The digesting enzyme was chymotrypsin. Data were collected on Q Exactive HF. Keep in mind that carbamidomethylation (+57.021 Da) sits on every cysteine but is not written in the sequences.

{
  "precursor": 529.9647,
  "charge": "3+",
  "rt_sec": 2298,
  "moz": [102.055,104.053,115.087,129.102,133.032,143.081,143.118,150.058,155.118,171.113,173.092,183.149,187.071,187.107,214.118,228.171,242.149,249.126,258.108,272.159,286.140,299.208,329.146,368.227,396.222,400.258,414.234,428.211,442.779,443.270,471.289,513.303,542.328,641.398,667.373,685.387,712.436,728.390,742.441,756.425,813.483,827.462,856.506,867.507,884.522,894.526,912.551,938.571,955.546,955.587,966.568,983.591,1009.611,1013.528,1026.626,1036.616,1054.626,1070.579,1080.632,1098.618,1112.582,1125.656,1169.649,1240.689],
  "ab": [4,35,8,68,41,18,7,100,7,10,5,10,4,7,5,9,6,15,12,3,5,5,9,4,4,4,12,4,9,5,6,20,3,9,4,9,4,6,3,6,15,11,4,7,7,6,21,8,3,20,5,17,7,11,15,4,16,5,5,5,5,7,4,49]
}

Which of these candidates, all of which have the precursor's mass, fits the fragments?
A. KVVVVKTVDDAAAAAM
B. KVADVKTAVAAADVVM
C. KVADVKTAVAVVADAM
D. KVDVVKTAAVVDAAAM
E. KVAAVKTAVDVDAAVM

KVADVKTAVAAADVVM (B). b and y ion matches: 3 for A, 14 for B, 10 for C, 3 for D and 5 for E.

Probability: 0.99
Annotation:
  104.053 imm. M
  115.087 int. AA-CO
  143.081 int. AA
  143.118 int. VA-CO
  150.058 y1
  171.113 int. VA
  173.092 int. TA
  187.071 int. AD
  214.118 int. AAA
  228.171 b2
  242.149 int. AVA
  249.126 y2
  258.108 int. AAD
  272.159 int. TAV
  286.140 int. VAD
  299.208 b3
  329.146 int. AAAD
  396.222 b4-H2O
  400.258 int. VKTA
  414.234 b4
  513.303 b5
  641.398 b6
  742.441 b7
  813.483 b8
  912.551 b9
  955.587 a10
  966.568 b10-NH3
  983.591 b10
  1026.626 a11
  1036.616 b11-H2O
  1054.626 b11
  1125.656 b12
  1240.689 b13